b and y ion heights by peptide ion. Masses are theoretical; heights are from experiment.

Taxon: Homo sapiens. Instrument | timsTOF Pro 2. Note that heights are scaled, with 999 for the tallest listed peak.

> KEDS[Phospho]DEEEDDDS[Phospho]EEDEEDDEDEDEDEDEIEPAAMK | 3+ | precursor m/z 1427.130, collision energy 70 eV
278.153 : 165 (y2)
349.190 : 155 (y3)
373.172 : 133 (b3)
420.228 : 159 (y4)
502.242 : 123 (y9(2+))
517.280 : 999 (y5)
540.170 : 60 (b4)
646.323 : 185 (y6)
655.197 : 86 (b5)
759.407 : 86 (y7)
784.240 : 217 (b6)
810.833 : 94 (y14(2+))
888.450 : 163 (y8)
906.748 : 102 (b14(2+))
913.282 : 125 (b7)
1003.477 : 82 (y9)
1042.325 : 209 (b8)
1047.894 : 123 (y18(2+))
1093.304 : 74 (b17(2+))
1112.416 : 70 (y19(2+))
1132.519 : 159 (y10)
1157.352 : 117 (b9)
1176.937 : 155 (y20(2+))
1247.546 : 94 (y11)
1272.379 : 74 (b10)
1376.589 : 70 (y12)
1387.406 : 86 (b11)
1446.992 : 111 (y24(2+))
1452.401 : 133 (b23(2+))
1491.616 : 127 (y13)
1620.658 : 20 (y14)
1684.054 : 66 (y28(2+))
1735.685 : 36 (y15)
1760.992 : 131 (b28(2+))
1812.489 : 38 (b14)
1817.534 : 78 (b29(2+))
1864.728 : 38 (y16)
1882.055 : 135 (b30(2+))
1927.516 : 50 (b15)
1966.100 : 56 (b32(2+))
1979.755 : 74 (y17)

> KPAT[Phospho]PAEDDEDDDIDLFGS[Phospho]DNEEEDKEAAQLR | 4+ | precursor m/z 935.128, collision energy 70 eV
226.155 : 261 (b2)
288.203 : 317 (y2)
297.192 : 287 (b3)
388.173 : 116 (b7(2+))
416.262 : 198 (y3)
445.686 : 339 (b8(2+))
465.754 : 362 (y8(2+))
478.206 : 168 (b4)
487.299 : 261 (y4)
503.200 : 216 (b9(2+))
530.275 : 194 (y9(2+))
558.336 : 891 (y5)
567.721 : 298 (b10(2+))
575.259 : 145 (b5)
594.796 : 194 (y10(2+))
625.235 : 339 (b11(2+))
646.296 : 112 (b6)
659.318 : 220 (y11(2+))
682.748 : 347 (b12(2+))
687.378 : 999 (y6)
716.339 : 399 (y12(2+))
740.262 : 667 (b13(2+))
773.853 : 216 (y13(2+))
775.339 : 160 (b7)
796.804 : 354 (b14(2+))
815.473 : 280 (y7)
854.317 : 328 (b15(2+))
857.352 : 339 (y14(2+))
885.863 : 242 (y15(2+))
890.366 : 164 (b8)
930.500 : 250 (y8)
959.397 : 507 (y16(2+))
984.393 : 168 (b17(2+))
1005.392 : 268 (b9)
1015.939 : 242 (y17(2+))
1059.543 : 220 (y9)
1073.452 : 328 (y18(2+))
1129.994 : 212 (y19(2+))
1134.435 : 198 (b10)
1153.917 : 183 (b20(2+))
1187.508 : 212 (y20(2+))
1188.585 : 201 (y10)
1245.021 : 212 (y21(2+))
1249.462 : 145 (b11)
1317.628 : 205 (y11)
1364.489 : 242 (b12)
1431.671 : 216 (y12)
1479.516 : 89 (b13)
1546.604 : 89 (y26(2+))
1546.698 : 78 (y13)
1592.600 : 93 (b14)
1707.627 : 48 (b15)
1770.718 : 37 (y15)

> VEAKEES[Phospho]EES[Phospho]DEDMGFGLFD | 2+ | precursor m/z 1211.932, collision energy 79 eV
229.118 : 368 (b2)
281.113 : 999 (y2)
300.155 : 254 (b3)
394.197 : 245 (y3)
428.250 : 132 (b4)
451.219 : 331 (y4)
557.293 : 218 (b5)
598.287 : 963 (y5)
655.309 : 223 (y6)
686.336 : 518 (b6)
786.349 : 164 (y7)
853.334 : 145 (b7)
901.376 : 372 (y8)
982.377 : 286 (b8)
1030.419 : 386 (y9)
1111.419 : 436 (b9)
1278.417 : 232 (b10)
1312.444 : 159 (y11)
1393.444 : 236 (b11)
1441.487 : 218 (y12)
1522.487 : 213 (b12)
1570.529 : 218 (y13)
1637.514 : 277 (b13)
1737.527 : 209 (y14)
1768.554 : 177 (b14)
1825.576 : 118 (b15)
1972.644 : 186 (b16)

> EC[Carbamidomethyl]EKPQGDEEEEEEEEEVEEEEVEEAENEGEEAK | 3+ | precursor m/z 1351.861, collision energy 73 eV
290.081 : 294 (b2)
347.193 : 537 (y3)
419.123 : 403 (b3)
476.235 : 730 (y4)
533.257 : 655 (y5)
547.218 : 386 (b4)
644.271 : 269 (b5)
662.299 : 663 (y6)
730.778 : 571 (b12(2+))
731.813 : 915 (y13(2+))
772.329 : 512 (b6)
776.342 : 999 (y7)
795.299 : 546 (b13(2+))
905.385 : 630 (y8)
924.342 : 512 (b15(2+))
944.378 : 336 (b8)
974.911 : 420 (y17(2+))
976.422 : 76 (y9)
988.863 : 336 (b16(2+))
1073.420 : 369 (b9)
1102.918 : 730 (b18(2+))
1103.953 : 487 (y19(2+))
1105.464 : 353 (y10)
1168.475 : 504 (y20(2+))
1202.463 : 92 (b10)
1231.961 : 151 (b20(2+))
1232.996 : 386 (y21(2+))
1234.507 : 353 (y11)
1297.517 : 546 (y22(2+))
1333.575 : 571 (y12)
1361.004 : 453 (b22(2+))
1362.038 : 269 (y23(2+))
1410.538 : 512 (b23(2+))
1460.548 : 344 (b12)
1462.618 : 386 (y13)
1475.059 : 512 (b24(2+))
1539.580 : 336 (b25(2+))
1555.602 : 697 (y26(2+))
1575.099 : 386 (b26(2+))
1591.661 : 218 (y14)
1639.620 : 663 (b27(2+))
1641.627 : 285 (y28(2+))
1720.703 : 445 (y15)
1754.182 : 353 (y30(2+))
1847.676 : 252 (b15)
1849.746 : 76 (y16)
1918.716 : 420 (b32(2+))
1948.814 : 243 (y17)
1976.719 : 76 (b16)

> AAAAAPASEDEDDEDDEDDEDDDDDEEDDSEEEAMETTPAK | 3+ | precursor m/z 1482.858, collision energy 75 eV
214.119 : 210 (b3)
285.156 : 999 (b4)
315.203 : 904 (y3)
356.193 : 463 (b5)
416.250 : 508 (y4)
453.246 : 371 (b6)
517.298 : 291 (y5)
524.283 : 379 (b7)
553.755 : 186 (y10(2+))
611.315 : 375 (b8)
646.341 : 550 (y6)
740.357 : 301 (b9)
777.381 : 652 (y7)
848.418 : 379 (y8)
855.384 : 280 (b10)
905.862 : 280 (y16(2+))
963.376 : 393 (y17(2+))
977.461 : 217 (y9)
984.427 : 158 (b11)
1020.889 : 137 (y18(2+))
1078.403 : 179 (y19(2+))
1099.454 : 168 (b12)
1106.503 : 88 (y10)
1135.916 : 186 (y20(2+))
1193.430 : 207 (y21(2+))
1214.481 : 217 (b13)
1235.546 : 133 (y11)
1257.951 : 193 (y22(2+))
1322.578 : 179 (y12)
1343.523 : 151 (b14)
1372.978 : 287 (y24(2+))
1437.605 : 39 (y13)
1458.550 : 168 (b15)
1495.013 : 123 (y26(2+))
1552.526 : 165 (y27(2+))
1552.632 : 179 (y14)
1573.577 : 91 (b16)
1617.047 : 242 (y28(2+))
1681.675 : 32 (y15)
1702.620 : 32 (b17)
1732.074 : 263 (y30(2+))
1810.717 : 88 (y16)
1817.647 : 116 (b18)
1854.109 : 168 (y32(2+))
1925.744 : 172 (y17)
1932.674 : 126 (b19)
1962.146 : 81 (y34(2+))

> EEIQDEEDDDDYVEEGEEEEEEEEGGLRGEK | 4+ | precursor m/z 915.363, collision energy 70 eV
259.092 : 999 (b2)
276.155 : 342 (y2)
333.177 : 524 (y3)
358.706 : 699 (y7(2+))
372.177 : 335 (b3)
500.235 : 566 (b4)
602.362 : 349 (y5)
615.262 : 175 (b5)
659.383 : 384 (y6)
681.313 : 440 (y12(2+))
716.405 : 419 (y7)
744.305 : 370 (b6)
745.834 : 503 (y13(2+))
810.355 : 482 (y14(2+))
845.448 : 196 (y8)
873.347 : 238 (b7)
903.387 : 517 (y16(2+))
967.909 : 398 (y17(2+))
974.490 : 356 (y9)
1032.430 : 461 (y18(2+))
1081.964 : 412 (y19(2+))
1103.533 : 224 (y10)
1163.496 : 440 (y20(2+))
1232.575 : 307 (y11)
1333.455 : 377 (b11)
1361.618 : 433 (y12)
1490.661 : 63 (y13)
1496.518 : 154 (b12)
1619.703 : 161 (y14)
1748.746 : 307 (y15)
1805.767 : 314 (y16)

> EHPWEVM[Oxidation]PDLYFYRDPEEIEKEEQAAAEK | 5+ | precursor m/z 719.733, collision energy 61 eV
267.109 : 999 (b2)
276.155 : 219 (y2)
347.193 : 328 (y3)
364.162 : 919 (b3)
418.230 : 467 (y4)
438.209 : 139 (y8(2+))
463.197 : 482 (b7(2+))
489.267 : 283 (y5)
502.256 : 318 (y9(2+))
550.241 : 368 (b4)
566.778 : 259 (y10(2+))
617.325 : 586 (y6)
623.320 : 308 (y11(2+))
679.283 : 964 (b5)
746.368 : 338 (y7)
778.352 : 720 (b6)
800.889 : 398 (y14(2+))
858.402 : 199 (y15(2+))
862.377 : 144 (b13(2+))
875.411 : 268 (y8)
925.387 : 159 (b7)
1003.505 : 348 (y9)
1022.440 : 278 (b8)
1091.519 : 408 (y18(2+))
1132.548 : 303 (y10)
1137.467 : 278 (b9)
1173.050 : 572 (y19(2+))
1245.632 : 214 (y11)
1250.551 : 124 (b10)
1287.106 : 293 (y21(2+))
1335.632 : 214 (y22(2+))
1360.620 : 119 (b21(2+))
1374.675 : 204 (y12)
1458.684 : 209 (y24(2+))
1503.717 : 204 (y13)
1600.770 : 55 (y14)